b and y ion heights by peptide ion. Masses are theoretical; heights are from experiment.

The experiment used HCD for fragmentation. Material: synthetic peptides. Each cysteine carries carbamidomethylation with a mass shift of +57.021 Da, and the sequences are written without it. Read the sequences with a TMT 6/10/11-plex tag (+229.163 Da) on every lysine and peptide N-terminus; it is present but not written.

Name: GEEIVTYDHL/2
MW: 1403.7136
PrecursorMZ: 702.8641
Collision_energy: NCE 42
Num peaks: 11
269.161 410 y2
287.192 70 b1
384.188 80 y3
416.234 220 b2
545.277 999 b3
648.299 20 y5
658.361 699 b4
757.429 290 b5
858.477 100 b6
1021.540 10 b7
1136.567 90 b8

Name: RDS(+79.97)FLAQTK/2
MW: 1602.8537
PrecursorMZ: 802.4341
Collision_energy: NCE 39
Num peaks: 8
376.276 999 y1
386.271 799 b1
477.323 649 y2
501.298 789 b2
605.382 400 y3
676.419 689 y4
789.503 210 y5
936.572 280 y6

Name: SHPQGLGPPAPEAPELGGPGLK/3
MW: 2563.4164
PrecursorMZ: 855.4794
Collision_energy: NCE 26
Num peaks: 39
322.221 110 y4²⁺
340.190 60 b4²⁺
368.701 50 b5²⁺
376.276 509 y1
425.243 80 b6²⁺
435.784 80 y7²⁺
453.753 280 b7²⁺
454.261 330 b2
489.360 80 y2
502.280 340 b8²⁺
546.381 60 y3
548.832 819 y9²⁺
550.806 70 b9²⁺
584.350 160 y10²⁺
586.325 999 b10²⁺
643.434 440 y4
679.372 150 b4
697.398 559 y12²⁺
699.372 519 b12²⁺
700.456 350 y5
734.891 899 b13²⁺
736.394 60 b5
757.477 849 y6
783.417 70 b14²⁺
829.969 509 y15²⁺
847.939 390 b15²⁺
858.480 200 y16²⁺
870.561 200 y7
904.481 290 b16²⁺
906.500 529 b7
932.991 180 b17²⁺
961.502 150 b18²⁺
999.604 80 y8
1056.089 140 y20²⁺
1096.656 999 y9
1171.642 709 b10
1393.789 390 y12
1397.737 110 b12
1468.775 270 b13

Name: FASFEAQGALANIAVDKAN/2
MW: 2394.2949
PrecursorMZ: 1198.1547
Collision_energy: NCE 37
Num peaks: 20
377.239 769 b1
448.276 689 b2
535.308 629 b3
561.356 999 y3
676.383 390 y4
682.376 330 b4
775.451 220 y5
811.419 809 b5
846.488 310 y6
882.456 400 b6
959.572 50 y7
1010.514 240 b7
1067.536 170 b8
1073.615 100 y8
1138.573 220 b9
1144.652 80 y9
1251.657 100 b10
1322.694 60 b11
1385.795 60 y12
1436.737 40 b12

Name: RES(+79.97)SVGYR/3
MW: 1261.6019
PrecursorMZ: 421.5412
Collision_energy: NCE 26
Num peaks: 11
175.119 480 y1
193.639 180 b1²⁺
198.106 50 y3²⁺
258.161 410 b2²⁺
338.182 110 y2
341.660 430 b3²⁺
434.710 190 b5²⁺
463.221 290 b6²⁺
494.272 519 y4
544.752 190 b7²⁺
581.304 999 y5

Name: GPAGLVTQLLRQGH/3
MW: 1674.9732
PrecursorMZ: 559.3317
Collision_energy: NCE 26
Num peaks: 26
156.077 460 y1
213.098 140 y2
249.133 50 y4²⁺
287.192 10 b1
305.675 40 y5²⁺
341.157 130 y3
362.217 80 y6²⁺
426.246 120 y7²⁺
455.282 30 b3
476.770 539 y8²⁺
497.258 260 y4
512.303 240 b4
526.304 190 y9²⁺
610.342 500 y5
611.357 120 y11²⁺
625.387 799 b5
668.419 380 b11²⁺
723.426 340 y6
724.456 529 b6
732.448 230 b12²⁺
760.959 999 b13²⁺
825.503 90 b7
851.485 220 y7
952.532 250 y8
953.562 190 b8
1051.601 30 y9

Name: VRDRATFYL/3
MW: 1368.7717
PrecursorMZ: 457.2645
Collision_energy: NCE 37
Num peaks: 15
132.102 999 y1
243.174 125 b2²⁺
295.165 339 y2
300.687 375 b3²⁺
329.239 214 b1
378.738 196 b4²⁺
414.256 125 b5²⁺
464.780 518 b6²⁺
538.314 874 b7²⁺
600.367 143 b3
619.846 196 b8²⁺
770.420 71 y6
885.446 36 y7
928.553 18 b6
1075.621 18 b7

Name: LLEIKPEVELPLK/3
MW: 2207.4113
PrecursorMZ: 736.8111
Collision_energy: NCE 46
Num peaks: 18
343.254 729 b1
376.276 739 y1
456.338 390 b2
489.360 200 y2
528.365 210 b5²⁺
576.891 30 b6²⁺
585.381 999 b3
586.413 999 y3
641.413 360 b7²⁺
690.947 50 b8²⁺
698.465 310 b4
699.497 250 y4
755.468 220 b9²⁺
755.984 90 y9²⁺
828.539 70 y5
927.608 40 y6
1055.723 80 b5
1153.703 130 y8